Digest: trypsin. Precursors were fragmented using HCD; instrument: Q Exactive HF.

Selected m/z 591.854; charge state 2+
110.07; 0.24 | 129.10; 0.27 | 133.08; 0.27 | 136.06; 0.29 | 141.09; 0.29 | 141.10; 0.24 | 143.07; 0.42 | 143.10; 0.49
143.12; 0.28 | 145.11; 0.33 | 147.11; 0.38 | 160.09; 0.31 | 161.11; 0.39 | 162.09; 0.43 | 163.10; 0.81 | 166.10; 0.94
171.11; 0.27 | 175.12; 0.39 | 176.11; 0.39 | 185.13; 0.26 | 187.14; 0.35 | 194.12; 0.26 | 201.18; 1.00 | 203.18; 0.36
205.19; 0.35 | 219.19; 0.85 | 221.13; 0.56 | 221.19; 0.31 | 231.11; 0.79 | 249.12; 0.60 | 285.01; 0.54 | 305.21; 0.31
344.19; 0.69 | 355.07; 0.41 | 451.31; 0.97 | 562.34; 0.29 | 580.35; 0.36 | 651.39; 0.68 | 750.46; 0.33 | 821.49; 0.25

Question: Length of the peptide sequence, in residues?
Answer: Residues: 8.

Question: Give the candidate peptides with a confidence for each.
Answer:
  FTIAVAEK[iTRAQ8plex] | 99%

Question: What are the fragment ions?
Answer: y1 +K[iTRAQ8plex] = 451.31 | y2 +E = 580.35 | y3 +A = 651.39 | y4 +V = 750.46 | y5 +A = 821.49 | b2 +FT = 249.12 | y2-H2O = 562.34 | b2-H2O = 231.11 | b3-H2O = 344.19 | a2 = 221.13 | cleaved tag = 305.21